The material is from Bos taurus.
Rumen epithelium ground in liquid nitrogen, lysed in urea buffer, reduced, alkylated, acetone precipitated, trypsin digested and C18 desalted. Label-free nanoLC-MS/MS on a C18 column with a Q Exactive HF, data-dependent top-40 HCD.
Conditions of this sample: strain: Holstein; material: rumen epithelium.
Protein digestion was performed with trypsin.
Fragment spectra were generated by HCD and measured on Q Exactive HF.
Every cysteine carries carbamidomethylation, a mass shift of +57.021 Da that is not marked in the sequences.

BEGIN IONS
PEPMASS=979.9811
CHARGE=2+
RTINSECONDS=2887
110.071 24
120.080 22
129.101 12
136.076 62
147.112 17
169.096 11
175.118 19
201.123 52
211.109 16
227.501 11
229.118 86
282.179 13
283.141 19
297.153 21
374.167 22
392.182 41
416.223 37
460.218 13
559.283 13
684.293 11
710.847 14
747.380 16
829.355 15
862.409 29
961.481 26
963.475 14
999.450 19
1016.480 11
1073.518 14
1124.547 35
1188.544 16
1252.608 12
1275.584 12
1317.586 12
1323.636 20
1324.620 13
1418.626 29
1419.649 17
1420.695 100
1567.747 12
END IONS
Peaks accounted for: y1+ +K at 147.112 | y6+ at 747.380 | y7+ +D at 862.409 | y8+ +V at 961.481 | y9+ +Y at 1124.547 | y10+ +Q at 1252.608 | y11+ +A at 1323.636 | y12+ +P at 1420.695 | y12++ at 710.847 | y13+ +F at 1567.747 | b2+ +EV at 229.118 | b3+ +Y at 392.182 | y1-H2O+ at 129.101 | b2-H2O+ at 211.109 | b3-H2O+ at 374.167 | a2+ at 201.123 | internal PA at 169.096 | internal PAQ at 297.153 | internal PAQY at 460.218 | internal PAQYV at 559.283 | immonium F at 120.080 | immonium Y at 136.076
Best hit: EVYFPAQYVDQTELEK
How sure: 90%
Other candidates: none close
PTMs: none
Precursor error: +8.5 ppm
Intensity explained: 68%
Cleavages seen: 10 of 15
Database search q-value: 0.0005
Observed mass: 1957.948 Da
Order not fixed by the main ion series: E1-V2, Q11-E15